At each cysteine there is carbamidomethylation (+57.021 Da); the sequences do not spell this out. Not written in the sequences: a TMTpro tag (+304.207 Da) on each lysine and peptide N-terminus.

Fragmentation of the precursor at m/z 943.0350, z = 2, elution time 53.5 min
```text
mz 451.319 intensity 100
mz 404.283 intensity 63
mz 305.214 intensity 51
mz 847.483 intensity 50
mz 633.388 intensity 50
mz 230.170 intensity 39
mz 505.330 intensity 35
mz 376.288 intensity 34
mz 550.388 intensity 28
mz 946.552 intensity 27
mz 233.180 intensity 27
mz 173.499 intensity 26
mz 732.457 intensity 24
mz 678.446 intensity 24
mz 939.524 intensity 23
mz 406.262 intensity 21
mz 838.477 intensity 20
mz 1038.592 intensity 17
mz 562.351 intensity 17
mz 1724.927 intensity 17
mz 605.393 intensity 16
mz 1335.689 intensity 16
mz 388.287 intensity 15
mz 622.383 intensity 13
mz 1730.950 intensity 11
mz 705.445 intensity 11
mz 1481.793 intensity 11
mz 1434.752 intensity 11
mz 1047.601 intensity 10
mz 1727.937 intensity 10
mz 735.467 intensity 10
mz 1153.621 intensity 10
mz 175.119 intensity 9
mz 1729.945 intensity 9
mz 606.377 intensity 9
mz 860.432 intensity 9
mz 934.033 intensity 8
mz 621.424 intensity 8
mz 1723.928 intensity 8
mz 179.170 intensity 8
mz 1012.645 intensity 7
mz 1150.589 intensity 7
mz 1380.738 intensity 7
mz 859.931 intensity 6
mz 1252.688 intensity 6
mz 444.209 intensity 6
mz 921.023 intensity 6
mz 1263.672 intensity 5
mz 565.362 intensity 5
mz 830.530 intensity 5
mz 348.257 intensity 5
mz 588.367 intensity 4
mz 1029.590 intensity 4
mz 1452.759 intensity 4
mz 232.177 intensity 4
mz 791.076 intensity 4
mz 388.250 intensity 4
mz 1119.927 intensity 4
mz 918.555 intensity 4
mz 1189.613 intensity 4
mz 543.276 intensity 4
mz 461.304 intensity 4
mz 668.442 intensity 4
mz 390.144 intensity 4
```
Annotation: 305.214 -> cleaved tag, 376.288 -> a1, 390.144 -> internal TCGA, 404.283 -> b1, 451.319 -> y1, 505.330 -> b2, 550.388 -> y2, 562.351 -> b3, 605.393 -> a4, 621.424 -> y3, 633.388 -> b4, 678.446 -> y4, 732.457 -> b5, 838.477 -> y5, 847.483 -> b6, 918.555 -> a7, 934.033 -> precursor-H2O 2+, 939.524 -> y6, 946.552 -> b7, 1029.590 -> b8-H2O, 1038.592 -> y7, 1047.601 -> b8, 1153.621 -> y8, 1189.613 -> b9-H2O, 1252.688 -> y9, 1335.689 -> b11, 1380.738 -> y11, 1434.752 -> b12, 1481.793 -> y12
Sequence: VTGAVDVTCGAVK, high
Modifications: only the fixed ones
Theoretical neutral mass: 1884.0636 Da
Matched intensity: 67%
Bonds covered: 12 of 12
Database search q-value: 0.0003
Species: Rattus norvegicus
Order not shown by the fragments: none

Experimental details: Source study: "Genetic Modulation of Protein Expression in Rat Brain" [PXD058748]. Organism of origin: Rattus norvegicus. Recorded for this sample: material: whole brain. Digest: trypsin. Instrument: Orbitrap Fusion, HCD.